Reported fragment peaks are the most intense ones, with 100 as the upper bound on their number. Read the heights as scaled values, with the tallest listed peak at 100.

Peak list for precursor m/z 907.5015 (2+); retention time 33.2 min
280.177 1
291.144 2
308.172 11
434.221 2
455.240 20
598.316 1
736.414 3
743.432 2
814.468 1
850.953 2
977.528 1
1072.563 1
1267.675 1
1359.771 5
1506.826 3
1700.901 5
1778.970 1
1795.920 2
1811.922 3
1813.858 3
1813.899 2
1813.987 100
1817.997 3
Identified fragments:
434.22 y(4)
743.43 y(7)
814.47 y(8)
977.53 y(9)
1506.83 y(14)
1700.90 y(15)
850.95 y(15)(2+)
308.17 b(2)
455.24 b(3)
736.41 b(6)
1267.68 b(11)
280.18 a(2)
1813.99 precursor
Likeliest peptide: IH(+57.02)FPLATYAPVISAEK (fairly high)
Modifications: carbamidomethylation on H2
Molecular formula: C86H132N20O23
Theoretical neutral mass: 1812.9774 Da
Intensity explained: 87%
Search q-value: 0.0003
Precursor neutral mass: 1812.988 Da
Order not shown by the fragments: P4-A6, P10-V11, S13-K16

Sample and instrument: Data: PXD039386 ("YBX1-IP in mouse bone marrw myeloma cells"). The analysed material came from Mus musculus. Conditions of this sample: material: bone marrow myeloma cells; treatment: immunoprecipitation with anti-YBX1 antibody; extract: YBX1 immunoprecipitate, in-gel trypsin digest. Protein cleavage by trypsin. Tandem mass spectra were obtained on Q Exactive HF by means of CID fragmentation.